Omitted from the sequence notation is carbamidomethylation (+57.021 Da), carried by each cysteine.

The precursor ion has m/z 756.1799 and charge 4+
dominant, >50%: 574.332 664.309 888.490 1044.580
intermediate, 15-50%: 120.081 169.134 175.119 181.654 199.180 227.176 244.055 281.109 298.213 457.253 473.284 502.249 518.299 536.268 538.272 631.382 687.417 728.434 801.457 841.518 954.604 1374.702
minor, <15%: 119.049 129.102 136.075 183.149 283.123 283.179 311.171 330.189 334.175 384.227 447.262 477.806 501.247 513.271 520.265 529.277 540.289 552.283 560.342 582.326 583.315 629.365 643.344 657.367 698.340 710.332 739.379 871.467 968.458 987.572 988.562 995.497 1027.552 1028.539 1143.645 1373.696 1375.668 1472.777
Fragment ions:
175.119,y1 +R
473.284,y4 +NAL
574.332,y5 +T
687.417,y6 +I
801.457,y7 +N
888.490,y8 +S
1044.580,y10 +GV
1143.645,y11 +V
1373.696,y13 +DD
1472.777,y14 +V
227.176,b2 +IL
298.213,b3 +A
560.342,b5 +YV
631.382,b6 +A
728.434,b7 +P
841.518,b8 +I
954.604,b9 +L
871.467,y8-NH3
1027.552,y10-NH3
199.180,a2
311.171,internal GGPV
334.175,internal AYV
447.262,internal LAYV
136.075,Y immonium
1374.702,y13 M+1
Best match: ILAYVAPILLGGPVTAVDDVGVSNITNALR
Conf.: 99%
Modified residues: none | Precursor error: -0.2 ppm | Intensity explained: 55% | Cleavages seen: 17 of 29 | Protein: Riboflavin biosynthesis protein RibD (ribD, P9WPH1) | Protein positions: 290-319 | Precursor neutral mass: 3020.690 Da

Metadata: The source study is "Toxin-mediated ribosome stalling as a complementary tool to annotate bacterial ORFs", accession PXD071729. The biological source of the sample is Mycobacterium tuberculosis H37Rv. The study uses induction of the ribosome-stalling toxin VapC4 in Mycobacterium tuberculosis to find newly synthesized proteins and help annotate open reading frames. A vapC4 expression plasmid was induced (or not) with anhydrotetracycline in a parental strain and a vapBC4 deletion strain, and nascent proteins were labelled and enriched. The proteins underwent trypsin digestion. Acquired on Orbitrap Eclipse.